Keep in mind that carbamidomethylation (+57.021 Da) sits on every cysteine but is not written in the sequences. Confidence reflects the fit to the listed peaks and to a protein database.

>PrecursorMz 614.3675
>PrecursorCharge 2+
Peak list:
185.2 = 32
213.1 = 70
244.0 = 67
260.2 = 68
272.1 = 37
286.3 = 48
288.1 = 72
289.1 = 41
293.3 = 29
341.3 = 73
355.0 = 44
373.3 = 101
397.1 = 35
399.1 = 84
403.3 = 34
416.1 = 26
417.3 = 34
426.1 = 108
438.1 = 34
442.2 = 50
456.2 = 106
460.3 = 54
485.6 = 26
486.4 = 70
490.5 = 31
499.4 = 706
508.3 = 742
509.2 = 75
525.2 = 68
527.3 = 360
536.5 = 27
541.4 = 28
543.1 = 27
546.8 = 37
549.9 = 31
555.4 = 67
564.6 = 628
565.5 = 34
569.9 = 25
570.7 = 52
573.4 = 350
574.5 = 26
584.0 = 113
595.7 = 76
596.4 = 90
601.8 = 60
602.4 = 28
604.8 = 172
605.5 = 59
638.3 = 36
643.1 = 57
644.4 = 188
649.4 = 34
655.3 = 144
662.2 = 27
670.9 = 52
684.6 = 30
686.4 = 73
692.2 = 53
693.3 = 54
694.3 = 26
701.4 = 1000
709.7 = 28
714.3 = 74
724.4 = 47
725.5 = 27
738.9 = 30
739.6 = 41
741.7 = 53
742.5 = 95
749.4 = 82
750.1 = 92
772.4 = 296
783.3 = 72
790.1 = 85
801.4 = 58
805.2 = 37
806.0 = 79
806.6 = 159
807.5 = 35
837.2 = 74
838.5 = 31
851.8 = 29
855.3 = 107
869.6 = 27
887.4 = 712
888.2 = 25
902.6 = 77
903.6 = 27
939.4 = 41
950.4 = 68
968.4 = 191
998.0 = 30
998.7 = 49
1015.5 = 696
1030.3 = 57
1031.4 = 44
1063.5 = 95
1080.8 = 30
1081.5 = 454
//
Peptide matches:
  VLQDAGASLLIK - confident
Molecular formula: C55H98N14O17; Monoisotopic mass: 1226.7234 Da; Error: -2.4 ppm; Precursor neutral mass: 1226.720 Da
Marked peaks: 213.1 = b2+ | 260.2 = y2+ | 341.3 = b3+ | 373.3 = y3+ | 438.1 = b4-H2O+ | 456.2 = b4+ | 486.4 = y4+ | 508.3 = y10++ | 527.3 = b5+ | 564.6 = y11++ | 573.4 = y5+ | 574.5 = y5+ isotope | 638.3 = b7-NH3+ | 644.4 = y6+ | 655.3 = b7+ | 701.4 = y7+ | 772.4 = y8+ | 855.3 = b9+ | 887.4 = y9+ | 888.2 = y9+ isotope | 950.4 = b10-H2O+ | 968.4 = b10+ | 1015.5 = y10+ | 1063.5 = b11-H2O+ | 1081.5 = b11+

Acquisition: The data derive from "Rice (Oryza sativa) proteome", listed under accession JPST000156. Material from Oryza sativa was analysed. Sample conditions: material: undifferentiated cultured cells; extract: tryptic digest. The digestion used trypsin. Acquisition was done on LTQ Orbitrap. Fragment m/z values are accurate only to about 0.5.